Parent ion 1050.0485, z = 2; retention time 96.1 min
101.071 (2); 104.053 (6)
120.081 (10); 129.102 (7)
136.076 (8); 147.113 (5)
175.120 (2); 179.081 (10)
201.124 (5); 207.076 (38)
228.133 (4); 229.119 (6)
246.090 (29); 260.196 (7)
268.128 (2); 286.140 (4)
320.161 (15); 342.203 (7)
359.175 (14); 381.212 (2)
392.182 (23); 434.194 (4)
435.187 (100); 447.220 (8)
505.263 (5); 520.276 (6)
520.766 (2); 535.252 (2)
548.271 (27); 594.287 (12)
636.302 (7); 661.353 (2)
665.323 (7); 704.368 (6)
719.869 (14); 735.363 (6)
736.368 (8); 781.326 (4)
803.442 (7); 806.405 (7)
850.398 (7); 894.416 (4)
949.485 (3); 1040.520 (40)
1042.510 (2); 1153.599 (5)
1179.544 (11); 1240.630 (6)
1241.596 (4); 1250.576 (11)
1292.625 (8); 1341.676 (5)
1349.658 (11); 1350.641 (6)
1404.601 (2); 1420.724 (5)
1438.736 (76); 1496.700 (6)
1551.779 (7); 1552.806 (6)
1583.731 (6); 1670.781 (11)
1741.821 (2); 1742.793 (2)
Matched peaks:
y_1: 147.11
y_2: 260.20
y_4: 535.25
y_5: 636.30
y_6: 735.36
y_7: 806.41
y_9: 1040.52
y_9++: 520.77
y_10: 1153.60
y_11: 1240.63
y_12: 1341.68
y_13: 1438.74
y_13++: 719.87
b_1: 207.08
b_2: 320.16
b_3: 435.19
b_4: 548.27
b_5: 661.35
y_1-H2O: 129.10
y_13-H2O: 1420.72
a_1: 179.08
a_4: 520.28
internal-SL: 201.12
internal-ID: 229.12
internal-PTS-H2O: 268.13
internal-PTS: 286.14
internal-IDL: 342.20
immonium Y: 136.08
First choice: [Carbamyl]-YIDLLPTSLPHAVTC[Carbamidomethyl]DIK
Estimated confidence: 0.99
PTMs: carbamylation on the N-terminus and carbamidomethylation on C15; Elemental formula: C94H151N23O29S; Precursor mass error: +2.7 ppm; Matched intensity: 62%; Source protein: Cytochrome P450 2C9 (CYP2C9, P11712); Position in protein: 358-375; Organism: Homo sapiens; Observed mass: 2098.082 Da; Residues whose order the peaks leave open: P10-H11, C15-D16

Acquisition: In terms of species, the sample is from Homo sapiens. Sample conditions: material: liver tissue; method: LC-MS/MS, Q Exactive HF. Enzymatic digestion was performed using trypsin. Frag. method: HCD.